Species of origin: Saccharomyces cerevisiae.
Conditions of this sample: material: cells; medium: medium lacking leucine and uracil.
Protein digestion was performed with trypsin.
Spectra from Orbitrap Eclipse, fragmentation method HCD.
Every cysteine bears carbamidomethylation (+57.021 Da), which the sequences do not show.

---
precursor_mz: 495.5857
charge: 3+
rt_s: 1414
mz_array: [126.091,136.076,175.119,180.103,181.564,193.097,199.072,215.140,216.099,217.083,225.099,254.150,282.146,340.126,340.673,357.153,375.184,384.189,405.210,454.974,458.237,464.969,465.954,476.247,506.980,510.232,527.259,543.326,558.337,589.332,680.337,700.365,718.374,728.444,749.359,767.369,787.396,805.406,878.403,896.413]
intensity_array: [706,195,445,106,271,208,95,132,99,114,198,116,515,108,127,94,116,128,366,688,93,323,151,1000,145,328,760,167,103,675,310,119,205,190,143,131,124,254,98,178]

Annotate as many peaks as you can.
175.119 -> y(1)+ | 405.210 -> y(3)+ | 476.247 -> y(4)+ | 589.332 -> y(5)+ | 718.374 -> y(6)+ | 805.406 -> y(7)+ | 225.099 -> b(2)+ | 340.126 -> b(3)+ | 510.232 -> b(4)+ | 680.337 -> b(5)+ | 340.673 -> b(5)++ | 767.369 -> b(6)+ | 384.189 -> b(6)++ | 896.413 -> b(7)+ | 458.237 -> y(4)-H2O+ | 700.365 -> y(6)-H2O+ | 787.396 -> y(7)-H2O+ | 749.359 -> b(6)-H2O+ | 375.184 -> b(6)-H2O++ | 878.403 -> b(7)-H2O+ | 199.072 -> internal SE-H2O | 217.083 -> internal SE | 126.091 -> Imm-K(ac)-NH3

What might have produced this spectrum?
1. SHDK(+42.01)K(+42.01)SELATER (prob. 90%)

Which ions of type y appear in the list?
y1, y3, y4, y5, y6 and y7.

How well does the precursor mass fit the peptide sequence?
Against the calculated m/z of 495.5828, the error is +5.8 ppm.

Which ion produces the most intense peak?
For m/z 476.247, the assignment is y(4)+: the last 4 residues (ATER), charge 1+.

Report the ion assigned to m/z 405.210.
The signal at m/z 405.210 corresponds to y(3)+, namely the last 3 residues (TER), charge 1+.